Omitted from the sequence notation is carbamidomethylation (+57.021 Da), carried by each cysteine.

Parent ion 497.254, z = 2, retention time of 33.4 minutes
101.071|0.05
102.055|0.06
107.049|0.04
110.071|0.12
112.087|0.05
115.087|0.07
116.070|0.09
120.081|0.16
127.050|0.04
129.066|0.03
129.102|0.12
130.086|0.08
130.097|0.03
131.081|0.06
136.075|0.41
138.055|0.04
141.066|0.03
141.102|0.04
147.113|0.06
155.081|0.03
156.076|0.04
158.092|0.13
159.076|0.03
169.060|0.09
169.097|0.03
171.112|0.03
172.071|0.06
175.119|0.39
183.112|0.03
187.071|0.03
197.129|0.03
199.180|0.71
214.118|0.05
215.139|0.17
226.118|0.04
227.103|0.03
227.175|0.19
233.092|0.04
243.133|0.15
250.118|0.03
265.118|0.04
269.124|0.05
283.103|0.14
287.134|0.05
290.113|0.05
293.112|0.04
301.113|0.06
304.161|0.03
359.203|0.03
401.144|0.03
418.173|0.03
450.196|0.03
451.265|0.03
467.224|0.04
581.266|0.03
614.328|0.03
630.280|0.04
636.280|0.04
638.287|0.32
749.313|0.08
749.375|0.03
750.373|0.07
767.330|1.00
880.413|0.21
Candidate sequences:
- IIEGNYER (very strong)
Monoisotopic mass: 992.4927 Da; Cleavages seen: 7 of 7; Protein: Uridine 5'-monophosphate synthase (bma-umps-1, A0A0J9Y162); Neutral mass: 992.493 Da; Stretches of unproven order: none
Identified fragments:
mz,ion
767.33,y(6)
199.18,a(2)
136.08,imm Y
175.12,y(1)
638.29,y(5)
880.41,y(7)
227.18,b(2)
215.14,IE-CO internal
243.13,IE internal
283.10,EGN-H2O internal
158.09,y(1)-NH3
169.06,EG-H2O internal
749.31,y(6)-H2O
102.06,imm E
301.11,EGN internal
172.07,GN internal
112.09,imm R-NH3
287.13,y(2)-NH3
265.12,YE-CO internal
467.22,y(3)
293.11,YE internal
187.07,EG internal
159.08,EG-CO internal
304.16,y(2)
450.20,y(3)-NH3
581.27,y(4)

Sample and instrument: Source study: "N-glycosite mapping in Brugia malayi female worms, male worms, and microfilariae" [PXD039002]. Organism of origin: Brugia malayi. Conditions of this sample: material: microfilariae; time: microfilariae; treatment: PNGase F deglycosylation in 18O water; extract: total tryptic peptides (no enrichment). Proteins were subjected to digestion with trypsin. Run on Q Exactive, fragmented with HCD.